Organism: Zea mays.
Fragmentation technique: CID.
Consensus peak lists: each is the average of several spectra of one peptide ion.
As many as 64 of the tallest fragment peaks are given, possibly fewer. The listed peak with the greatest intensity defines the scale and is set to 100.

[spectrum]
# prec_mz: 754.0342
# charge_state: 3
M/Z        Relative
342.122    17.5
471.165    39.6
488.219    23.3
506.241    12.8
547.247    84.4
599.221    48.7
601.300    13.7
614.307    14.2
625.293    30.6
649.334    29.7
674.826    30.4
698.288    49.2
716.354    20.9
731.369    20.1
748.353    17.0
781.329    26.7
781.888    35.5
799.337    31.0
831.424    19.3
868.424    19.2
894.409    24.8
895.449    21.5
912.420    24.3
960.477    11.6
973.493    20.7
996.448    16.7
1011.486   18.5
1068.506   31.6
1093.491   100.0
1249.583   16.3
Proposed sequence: DPEEQVTLVGVPEEHLGGHAF [99%]
Elemental formula: C100H150N26O34 | Share of listed intensity explained: 85% | Backbone bonds with an ion: 12 of 20
Peaks accounted for:
y(5): 488.219
y(6): 601.300
y(9): 996.448
y(10): 1093.491
y(10)++: 547.247
y(12): 1249.583
y(12)++: 625.293
y(13)++: 674.826
y(14)++: 731.369
y(15)++: 781.888
y(16)++: 831.424
y(17)++: 895.449
b(3): 342.122
b(4): 471.165
b(5): 599.221
b(6): 698.288
b(7): 799.337
b(8): 912.420
b(9): 1011.486
b(10): 1068.506
b(7)-H2O: 781.329
b(8)-H2O: 894.409
precursor-NH3+++: 748.353